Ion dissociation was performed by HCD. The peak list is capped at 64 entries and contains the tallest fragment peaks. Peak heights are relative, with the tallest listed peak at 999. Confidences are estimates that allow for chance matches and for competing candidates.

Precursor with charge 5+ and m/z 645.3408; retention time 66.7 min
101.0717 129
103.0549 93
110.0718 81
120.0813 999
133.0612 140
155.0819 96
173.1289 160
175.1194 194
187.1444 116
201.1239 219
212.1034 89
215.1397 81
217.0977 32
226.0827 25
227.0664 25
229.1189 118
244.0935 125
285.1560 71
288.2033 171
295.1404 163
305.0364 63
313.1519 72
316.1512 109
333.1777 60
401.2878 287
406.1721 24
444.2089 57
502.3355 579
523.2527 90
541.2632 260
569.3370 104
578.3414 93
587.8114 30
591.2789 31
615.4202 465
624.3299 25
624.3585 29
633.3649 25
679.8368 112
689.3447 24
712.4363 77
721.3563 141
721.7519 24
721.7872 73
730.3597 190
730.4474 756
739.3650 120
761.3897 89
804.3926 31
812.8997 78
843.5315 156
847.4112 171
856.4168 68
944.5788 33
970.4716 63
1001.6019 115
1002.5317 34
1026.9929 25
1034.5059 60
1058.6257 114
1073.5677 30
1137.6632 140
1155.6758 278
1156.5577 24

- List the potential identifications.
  {"PC[+57.0215]RPLHQLATDSTFSLDQPGGTLDLTLIR": "very strong, 99%"}

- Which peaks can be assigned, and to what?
  imm Q = 101.07, imm H = 110.07, imm F = 120.08, internal PG = 155.08, internal SL-CO = 173.13, y1 = 175.12, internal TL-CO = 187.14, internal SL = 201.12, internal PGG = 212.10, internal TL = 215.14, internal LD = 229.12, internal DQ = 244.09, y2 = 288.20, internal PGGT = 313.15, internal SLD = 316.15, y3 = 401.29, internal SLDQ = 444.21, y4 = 502.34, internal PGGTLD = 541.26, y11-H2O^2 = 569.34, y11^2 = 578.34, b10^2 = 587.81, y5 = 615.42, b5 = 624.33, y12-H2O^2 = 633.36, b12-H2O^2 = 679.84, y6-H2O = 712.44, b13-H2O^2 = 730.36, y6 = 730.45, b13^2 = 739.37, b6 = 761.39, b14-NH3^2 = 804.39, b14^2 = 812.90, y7 = 843.53, b15-H2O^2 = 847.41, b15^2 = 856.42, y8 = 944.58, b17^2 = 970.47, y9 = 1001.60, b8 = 1002.53, b18^2 = 1034.51, y10 = 1058.63, b9 = 1073.57, y11-H2O = 1137.66, y11 = 1155.68

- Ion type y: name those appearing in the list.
  y1, y2, y3, y4, y5, y6, y7, y8, y9, y10 and y11.

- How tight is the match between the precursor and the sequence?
  m/z calculated: 645.3373. Resulting error: +5.4 ppm.

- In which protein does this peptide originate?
  Transcription intermediary factor 1-beta (TRIM28, Q13263), residues 716 to 744.

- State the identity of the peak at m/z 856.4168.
  The ion observed at m/z 856.4168 is b15^2. It represents the first 15 residues (PCRPLHQLATDSTFS), charge 2+.